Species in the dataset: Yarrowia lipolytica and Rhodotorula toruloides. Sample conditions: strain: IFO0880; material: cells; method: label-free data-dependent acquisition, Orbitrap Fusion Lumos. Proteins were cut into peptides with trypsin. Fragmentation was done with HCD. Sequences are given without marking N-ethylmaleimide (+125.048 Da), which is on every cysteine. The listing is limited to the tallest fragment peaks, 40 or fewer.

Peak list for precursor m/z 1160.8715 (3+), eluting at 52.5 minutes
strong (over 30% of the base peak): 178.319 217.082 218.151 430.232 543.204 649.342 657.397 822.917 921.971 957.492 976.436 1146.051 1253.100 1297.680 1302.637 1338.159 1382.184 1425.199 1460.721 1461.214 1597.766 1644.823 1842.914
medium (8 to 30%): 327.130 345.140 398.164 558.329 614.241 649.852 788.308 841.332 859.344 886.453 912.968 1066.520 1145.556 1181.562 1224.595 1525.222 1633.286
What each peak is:
- 218.15: y2 +AK
- 430.23: y4 +PD
- 558.33: y5 +K
- 657.40: y6 +V
- 886.45: y9 +GGD
- 957.49: y10 +A
- 1297.68: y14
- 649.34: y14++
- 1460.72: y15 +Y
- 1644.82: y17 +PS
- 822.92: y17++
- 1842.91: y19 +PT
- 921.97: y19++
- 1066.52: y22++ +SMA
- 1145.56: y24++ +SA
- 1224.60: y26++ +SA
- 1253.10: y27++ +G
- 1302.64: y28++ +V
- 1338.16: y29++ +A
- 1425.20: y31++ +SS
- 1525.22: y33++ +EA
- 217.08: b2 +SE
- 345.14: b4 +AG
- 976.44: b11
- 912.97: y19-H2O++
- 327.13: b4-H2O
- 543.20: b6-H2O
- 614.24: b7-H2O
- 788.31: b9-H2O
- 859.34: b10-H2O
- 1146.05: y24++ M+1
Possible sequences: {"SEAGSEASSAVGSASASMAPTPSYPGSVAGGDVKPDAK": "confident"}
Modifications: none
Chemical formula: C144H230N40O58S
Theoretical neutral mass: 3479.5998 Da
Precursor mass error: -2.1 ppm
Matched intensity: 80%
Cleavages seen: 20 of 37
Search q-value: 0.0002
Observed mass: 3479.593 Da